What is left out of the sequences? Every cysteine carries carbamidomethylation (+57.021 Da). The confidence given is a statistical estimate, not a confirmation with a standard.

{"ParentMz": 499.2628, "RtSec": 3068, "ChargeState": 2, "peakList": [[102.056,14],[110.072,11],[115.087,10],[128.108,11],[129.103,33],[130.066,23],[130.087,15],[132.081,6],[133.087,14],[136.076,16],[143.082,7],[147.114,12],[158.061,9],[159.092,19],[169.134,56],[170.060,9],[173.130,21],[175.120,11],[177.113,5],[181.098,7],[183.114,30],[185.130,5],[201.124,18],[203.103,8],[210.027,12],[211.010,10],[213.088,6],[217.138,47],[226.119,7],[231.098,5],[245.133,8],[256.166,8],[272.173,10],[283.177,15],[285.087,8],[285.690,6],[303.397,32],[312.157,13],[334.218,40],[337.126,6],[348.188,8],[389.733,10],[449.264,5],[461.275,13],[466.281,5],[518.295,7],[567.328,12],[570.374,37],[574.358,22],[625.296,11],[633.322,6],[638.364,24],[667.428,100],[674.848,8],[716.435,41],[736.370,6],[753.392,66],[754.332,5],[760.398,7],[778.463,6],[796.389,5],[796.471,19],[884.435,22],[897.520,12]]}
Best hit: LMDATYRK
Assignment confidence: very strong
Other contenders: none in contention
Formula: C43H72N12O13S
Theoretical neutral mass: 996.5063 Da
Share of listed intensity explained: 25%
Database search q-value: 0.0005
Order taken from the database: Y6-R7
Peak identities: 129.103 -> y_1-H2O, 130.087 -> y_1-NH3, 136.076 -> Imm-Y, 147.114 -> y_1, 217.138 -> a_2, 245.133 -> b_2, 466.281 -> y_3, 567.328 -> y_4, 638.364 -> y_5, 736.370 -> y_6-NH3, 753.392 -> y_6, 884.435 -> y_7
Probably co-isolated: VTEPPKGLR (2+, m/z 498.80): 175.120 -> y_1, 201.124 -> b_2, 570.374 -> y_5, 667.428 -> y_6, 796.471 -> y_7, 897.520 -> y_8

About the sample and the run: Sample from Drosophila melanogaster. The proteins underwent trypsin digestion. Fragmentation mode: HCD.